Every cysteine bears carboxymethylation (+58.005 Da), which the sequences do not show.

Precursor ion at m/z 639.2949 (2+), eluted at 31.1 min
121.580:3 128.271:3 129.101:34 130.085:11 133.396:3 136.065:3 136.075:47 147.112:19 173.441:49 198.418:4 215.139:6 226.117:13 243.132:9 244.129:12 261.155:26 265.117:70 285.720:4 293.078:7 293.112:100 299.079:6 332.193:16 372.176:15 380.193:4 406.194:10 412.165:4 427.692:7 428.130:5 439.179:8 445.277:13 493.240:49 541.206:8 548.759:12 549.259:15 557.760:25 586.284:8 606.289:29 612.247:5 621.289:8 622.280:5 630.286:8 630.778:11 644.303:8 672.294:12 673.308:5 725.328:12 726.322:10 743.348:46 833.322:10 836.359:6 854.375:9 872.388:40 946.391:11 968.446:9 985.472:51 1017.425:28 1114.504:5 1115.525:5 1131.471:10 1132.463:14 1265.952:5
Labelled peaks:
b2 293.112
a2 265.117
y8 985.472
y8 2+ 493.240
imm(Y) 136.075
y6 743.348
y7 872.388
y1-H2O 129.101
y5 606.289
b8 1017.425
y2 261.155
y9 2+ 557.760
y1 147.112
y3 332.193
y6 2+ 372.176
y9-H2O 2+ isotope 549.259
y4 445.277
y9-H2O 2+ 548.759
y2-NH3 244.129
b5 672.294
b7 946.391
p-NH3 2+ 630.778
y1-NH3 130.085
b3 406.194
y6-NH3 726.322
b9 1131.471
y7-H2O 854.375
y8-NH3 968.446
EI internal 243.132
a5 644.303
IEHC internal 541.206
p-H2O 2+ 630.286
y7-H2O 2+ 427.692
EI-CO internal 215.139
HC internal 299.079
y9 1114.504
HCL internal 412.165
IEH internal 380.193
Possible identities: {"YEIEHCLANK": "99%"}
Molecular formula: C55H84N14O19S; Matched intensity: 81%; Cleavages seen: 9 of 9; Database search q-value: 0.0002; Protein: Alpha-2-macroglobulin (A2M, Q7SIH1); Organism: Bos taurus; Neutral mass: 1276.575 Da; Order not fixed by the main ion series: none

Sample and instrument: The sample derives from Homo sapiens. Sample conditions: strain: adipose-derived mesenchymal stromal cells; material: conditioned medium; treatment: none (resting); extract: proteins retained on 3 kDa filter. Digest: trypsin. Which instrument? Orbitrap Fusion.